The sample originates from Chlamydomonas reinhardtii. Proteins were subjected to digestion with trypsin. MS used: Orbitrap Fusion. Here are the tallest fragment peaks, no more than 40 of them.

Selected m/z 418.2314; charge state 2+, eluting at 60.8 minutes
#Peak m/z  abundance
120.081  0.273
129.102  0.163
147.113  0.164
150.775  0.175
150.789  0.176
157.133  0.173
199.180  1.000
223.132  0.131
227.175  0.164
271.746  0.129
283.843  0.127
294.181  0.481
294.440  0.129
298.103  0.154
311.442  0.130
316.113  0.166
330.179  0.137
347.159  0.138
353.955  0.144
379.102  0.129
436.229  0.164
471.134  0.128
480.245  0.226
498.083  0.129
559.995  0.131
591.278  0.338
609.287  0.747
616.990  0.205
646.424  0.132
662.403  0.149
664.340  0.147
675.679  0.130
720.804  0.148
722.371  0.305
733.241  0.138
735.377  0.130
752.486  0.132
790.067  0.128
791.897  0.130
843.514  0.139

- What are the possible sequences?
  LLEEGFK
Conf.: near certain, 99%

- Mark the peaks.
  y1 at 147.113; y2 at 294.181; y4 at 480.245; y5 at 609.287; y6 at 722.371; b2 at 227.175; y1-H2O at 129.102; y5-H2O at 591.278; a2 at 199.180; int(EEG-H2O) at 298.103; int(EEG) at 316.113; imm. F at 120.081

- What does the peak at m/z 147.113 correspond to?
  The ion y1 gives the peak at m/z 147.113; it corresponds to the last residue (K), charge 1+.

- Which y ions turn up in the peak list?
  y1, y2, y4, y5 and y6.

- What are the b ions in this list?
  b2.